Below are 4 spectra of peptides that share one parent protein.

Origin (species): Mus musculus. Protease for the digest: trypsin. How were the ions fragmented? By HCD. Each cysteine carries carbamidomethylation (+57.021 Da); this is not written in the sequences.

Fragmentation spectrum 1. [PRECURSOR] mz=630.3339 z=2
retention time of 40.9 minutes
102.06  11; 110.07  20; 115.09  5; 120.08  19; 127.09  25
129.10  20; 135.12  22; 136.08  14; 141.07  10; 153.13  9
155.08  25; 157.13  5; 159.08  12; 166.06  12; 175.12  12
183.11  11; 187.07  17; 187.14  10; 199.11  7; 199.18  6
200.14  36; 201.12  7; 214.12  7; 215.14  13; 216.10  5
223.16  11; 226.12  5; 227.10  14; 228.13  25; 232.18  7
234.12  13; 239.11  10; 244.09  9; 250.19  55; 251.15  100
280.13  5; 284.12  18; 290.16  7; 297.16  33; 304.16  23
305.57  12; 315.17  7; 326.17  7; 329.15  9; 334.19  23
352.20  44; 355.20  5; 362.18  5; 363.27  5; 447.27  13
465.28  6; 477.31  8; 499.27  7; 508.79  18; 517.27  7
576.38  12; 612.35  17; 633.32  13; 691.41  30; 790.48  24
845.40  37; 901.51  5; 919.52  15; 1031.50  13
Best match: GEGPEVDVNLPK[Label:13C(6)]
Confidence in the match: 99%
Also possible: n/a
Peak labels: 250.19 y2+, 691.41 y6+, 790.48 y7+, 135.12 y1-H2O+, 508.79 y9++, 284.12 int(EGP), 187.07 b2+, 919.52 y8+, 576.38 y5+, 159.08 a2+, 102.06 E immonium, 153.13 y1+, 329.15 int(DVN), 244.09 b3+, 477.31 y4+, 232.18 y2-H2O+, 326.17 int(PEV), 901.51 y8-H2O+, 363.27 y3+, 216.10 a3+

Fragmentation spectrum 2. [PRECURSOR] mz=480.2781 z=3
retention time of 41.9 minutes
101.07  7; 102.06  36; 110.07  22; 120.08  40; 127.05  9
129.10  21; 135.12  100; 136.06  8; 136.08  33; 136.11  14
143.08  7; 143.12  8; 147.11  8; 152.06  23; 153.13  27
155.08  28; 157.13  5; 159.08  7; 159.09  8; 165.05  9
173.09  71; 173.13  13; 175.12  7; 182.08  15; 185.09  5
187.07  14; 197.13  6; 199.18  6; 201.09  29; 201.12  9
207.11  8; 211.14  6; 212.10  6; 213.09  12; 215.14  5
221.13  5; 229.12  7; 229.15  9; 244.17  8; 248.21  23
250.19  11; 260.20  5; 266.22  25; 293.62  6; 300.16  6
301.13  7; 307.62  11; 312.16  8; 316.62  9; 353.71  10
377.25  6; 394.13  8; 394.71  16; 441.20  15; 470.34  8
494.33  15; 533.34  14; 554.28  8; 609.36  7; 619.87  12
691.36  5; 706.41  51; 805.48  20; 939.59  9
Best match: AEGEIK[Label:13C(6)]VPDVELK[Label:13C(6)]
Confidence in the match: 99%
Also possible: n/a
Peak labels: 135.12 y1-H2O+, 173.09 a2+, 706.41 y6+, 102.06 E immonium, 201.09 b2+, 153.13 y1+, 266.22 y2+, 248.21 y2-H2O+, 805.48 y7+, 441.20 int(PDVE), 494.33 y4+, 136.11 y1-NH3+, 619.87 y11++, 353.71 y6++, 939.59 y8+, 312.16 int(VPD), 554.28 int(PDVEL), 609.36 y5+, 377.25 y3-H2O+, 300.16 int(GEI)

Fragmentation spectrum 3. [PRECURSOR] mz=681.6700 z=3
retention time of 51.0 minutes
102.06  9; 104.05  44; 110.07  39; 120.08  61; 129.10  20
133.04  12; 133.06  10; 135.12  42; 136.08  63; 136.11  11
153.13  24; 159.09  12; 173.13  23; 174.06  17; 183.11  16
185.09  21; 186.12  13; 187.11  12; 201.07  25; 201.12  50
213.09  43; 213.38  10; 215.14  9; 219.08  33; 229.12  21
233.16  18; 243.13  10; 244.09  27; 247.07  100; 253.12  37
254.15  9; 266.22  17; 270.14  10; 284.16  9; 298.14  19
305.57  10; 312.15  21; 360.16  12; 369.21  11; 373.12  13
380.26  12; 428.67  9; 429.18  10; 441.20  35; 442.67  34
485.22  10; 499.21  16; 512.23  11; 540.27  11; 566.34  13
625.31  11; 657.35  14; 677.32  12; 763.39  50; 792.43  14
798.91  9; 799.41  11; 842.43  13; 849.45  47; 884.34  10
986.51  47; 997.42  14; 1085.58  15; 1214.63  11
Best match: MDISAPDVEVHGPEWNLK[Label:13C(6)]
Confidence in the match: 99%
Also possible: n/a
Peak labels: 247.07 b2+, 763.39 y13++, 849.45 y7+, 986.51 y8+, 104.05 M immonium, 135.12 y1-H2O+, 110.07 H immonium, 441.20 int(PDVE), 219.08 a2+, 153.13 y1+, 312.15 int(PDV), 266.22 y2+, 1085.58 y9+, 657.35 y11++, 792.43 y6+, 842.43 y15++, 566.34 y4+, 360.16 b3+, 159.09 W immonium, 677.32 int(PDVEVH), 380.26 y3+, 369.21 int(ISAP), 799.41 y14++ M+1, 540.27 int(PDVEV), 136.11 y1-NH3+, 1214.63 y10+, 429.18 b4-H2O+, 102.06 E immonium, 798.91 y14++

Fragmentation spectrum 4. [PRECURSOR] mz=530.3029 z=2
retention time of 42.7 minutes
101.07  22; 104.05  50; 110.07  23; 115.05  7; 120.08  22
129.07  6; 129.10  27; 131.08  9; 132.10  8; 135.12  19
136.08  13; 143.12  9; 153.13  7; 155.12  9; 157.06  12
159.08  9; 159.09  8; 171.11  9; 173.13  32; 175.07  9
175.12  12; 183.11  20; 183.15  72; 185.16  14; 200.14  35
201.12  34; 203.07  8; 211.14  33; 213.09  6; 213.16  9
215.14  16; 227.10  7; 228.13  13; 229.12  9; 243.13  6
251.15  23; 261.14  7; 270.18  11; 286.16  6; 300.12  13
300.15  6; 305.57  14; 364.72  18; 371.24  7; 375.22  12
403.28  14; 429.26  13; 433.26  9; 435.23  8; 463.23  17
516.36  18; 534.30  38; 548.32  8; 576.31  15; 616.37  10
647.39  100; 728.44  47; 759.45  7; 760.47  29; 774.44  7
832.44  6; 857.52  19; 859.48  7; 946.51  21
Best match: ISMPDLHLK[Label:13C(6)]
Confidence in the match: 99%
Also possible: n/a
Peak labels: 104.05 M immonium, 728.44 y6+, 201.12 b2+, 173.13 a2+, 110.07 H immonium, 946.51 y8+, 183.11 b2-H2O+, 135.12 y1-H2O+, 364.72 y6++, 516.36 y4+, 463.23 int(PDLH), 576.31 int(PDLHL), 403.28 y3+, 153.13 y1+, 859.48 y7+

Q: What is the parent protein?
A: AHNAK nucleoprotein (Ahnak, E9Q616).